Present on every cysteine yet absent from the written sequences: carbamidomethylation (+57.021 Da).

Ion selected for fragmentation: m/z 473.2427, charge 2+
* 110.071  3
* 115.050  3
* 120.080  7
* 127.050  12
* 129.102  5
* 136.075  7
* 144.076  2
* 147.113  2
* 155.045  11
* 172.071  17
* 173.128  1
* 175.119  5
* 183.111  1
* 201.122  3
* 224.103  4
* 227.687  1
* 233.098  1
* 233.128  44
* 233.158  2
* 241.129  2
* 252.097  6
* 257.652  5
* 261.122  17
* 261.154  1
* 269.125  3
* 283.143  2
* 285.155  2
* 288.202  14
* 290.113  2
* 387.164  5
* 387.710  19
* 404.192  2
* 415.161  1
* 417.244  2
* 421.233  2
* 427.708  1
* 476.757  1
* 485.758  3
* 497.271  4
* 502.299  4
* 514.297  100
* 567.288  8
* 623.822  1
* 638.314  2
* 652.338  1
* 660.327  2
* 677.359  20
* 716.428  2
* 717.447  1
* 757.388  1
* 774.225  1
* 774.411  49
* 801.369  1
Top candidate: GNPYPELR [almost certain]
Molecular formula: C42H64N12O13; Error: -0.8 ppm; Matched intensity: 79%; Cleavages seen: 6 of 7; Measured neutral mass: 944.471 Da
Peak labels: imm. Y (136.075); a2 (144.076); b2-NH3 (155.045); b2 (172.071); y1 (175.119); PY-CO internal (233.128); a3 (241.129); b3-NH3 (252.097); y4++ (257.652); PY internal (261.122); b3 (269.125); y2 (288.202); y6++ (387.710); b4-NH3 (415.161); y3 (417.244); y4-NH3 (497.271); y4 (514.297); y5-NH3 (660.327); y5 (677.359); y6-NH3 (757.388); y6 (774.411)

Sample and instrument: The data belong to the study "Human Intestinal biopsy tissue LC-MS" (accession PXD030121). The sample is from Homo sapiens. The digest was prepared with trypsin. Spectra were acquired by HCD fragmentation; the instrument was Orbitrap Exploris 480.